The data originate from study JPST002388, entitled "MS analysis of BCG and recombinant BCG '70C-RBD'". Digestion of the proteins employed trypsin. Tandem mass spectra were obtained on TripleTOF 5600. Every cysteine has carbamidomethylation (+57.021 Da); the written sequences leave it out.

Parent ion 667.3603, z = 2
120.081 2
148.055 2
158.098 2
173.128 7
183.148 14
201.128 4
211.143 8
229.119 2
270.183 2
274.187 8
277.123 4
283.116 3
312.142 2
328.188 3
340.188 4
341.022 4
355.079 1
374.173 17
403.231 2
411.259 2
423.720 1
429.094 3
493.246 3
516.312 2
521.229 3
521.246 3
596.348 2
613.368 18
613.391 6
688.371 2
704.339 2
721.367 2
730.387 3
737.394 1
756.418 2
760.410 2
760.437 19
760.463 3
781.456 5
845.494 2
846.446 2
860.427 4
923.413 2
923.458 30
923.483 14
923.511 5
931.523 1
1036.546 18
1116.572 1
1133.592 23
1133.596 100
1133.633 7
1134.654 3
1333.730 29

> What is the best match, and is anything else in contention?
SLPIM(diox)FPIEVR
Match confidence: 90%

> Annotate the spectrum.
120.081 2 imm(F)
148.055 2 ?
158.098 2 ?
173.128 7 a2
183.148 14 internal-LP-28
201.128 4 b2
211.143 8 internal-LP
229.119 2 internal-EV
270.183 2 a3
274.187 8 y2
277.123 4 internal-IM(diox)
283.116 3 ?
312.142 2 ?
328.188 3 ?
340.188 4 internal-PIE
341.022 4 ?
355.079 1 ?
374.173 17 internal-PIM(diox)
403.231 2 y3
411.259 2 b4
423.720 1 ?
429.094 3 ?
493.246 3 ?
516.312 2 y4
521.229 3 ?
521.246 3 internal-PIM(diox)F
596.348 2 y5-17
613.368 18 y5
613.391 6 ?
688.371 2 ?
704.339 2 ?
721.367 2 b6
730.387 3 ?
737.394 1 ?
756.418 2 ?
760.410 2 ?
760.437 19 y6
760.463 3 ?
781.456 5 ?
845.494 2 ?
846.446 2 ?
860.427 4 ?
923.413 2 ?
923.458 30 y7
923.483 14 ?
923.511 5 ?
931.523 1 ?
1036.546 18 y8
1116.572 1 y9-17
1133.592 23 ?
1133.596 100 y9
1133.633 7 ?
1134.654 3 ?
1333.730 29 p